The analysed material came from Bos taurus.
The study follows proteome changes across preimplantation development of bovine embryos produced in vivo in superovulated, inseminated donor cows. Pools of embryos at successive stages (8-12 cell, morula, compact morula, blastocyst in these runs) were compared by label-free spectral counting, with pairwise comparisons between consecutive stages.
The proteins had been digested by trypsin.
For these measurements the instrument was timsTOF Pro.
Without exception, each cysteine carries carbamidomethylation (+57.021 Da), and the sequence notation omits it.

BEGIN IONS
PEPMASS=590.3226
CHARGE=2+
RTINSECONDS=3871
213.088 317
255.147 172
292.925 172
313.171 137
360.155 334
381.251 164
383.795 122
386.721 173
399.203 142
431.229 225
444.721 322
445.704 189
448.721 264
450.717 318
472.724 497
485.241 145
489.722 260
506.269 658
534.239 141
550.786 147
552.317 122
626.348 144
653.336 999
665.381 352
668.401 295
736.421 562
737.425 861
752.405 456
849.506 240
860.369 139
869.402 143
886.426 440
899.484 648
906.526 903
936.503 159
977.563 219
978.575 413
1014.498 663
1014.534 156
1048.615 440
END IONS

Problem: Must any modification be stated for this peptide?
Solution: The answer is no.

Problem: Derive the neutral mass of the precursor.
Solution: The calculation (m/z − 1.00728) × 2 returns 1178.631 Da.

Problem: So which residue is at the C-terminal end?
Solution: Lysine [K].

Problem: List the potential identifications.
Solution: MAAGIALELYK, secure

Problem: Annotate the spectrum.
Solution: 665.381 (y5); 736.421 (y6); 849.506 (y7); 906.526 (y8); 977.563 (y9)

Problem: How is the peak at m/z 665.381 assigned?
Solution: m/z 665.381 is y5: the last 5 residues (LELYK), charge 1+.

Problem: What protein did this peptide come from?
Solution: Carboxypeptidase (SCPEP1, Q2NKZ9), residues 168 to 178.

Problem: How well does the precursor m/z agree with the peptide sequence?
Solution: Calculated m/z: 590.3257; error: -5.3 ppm.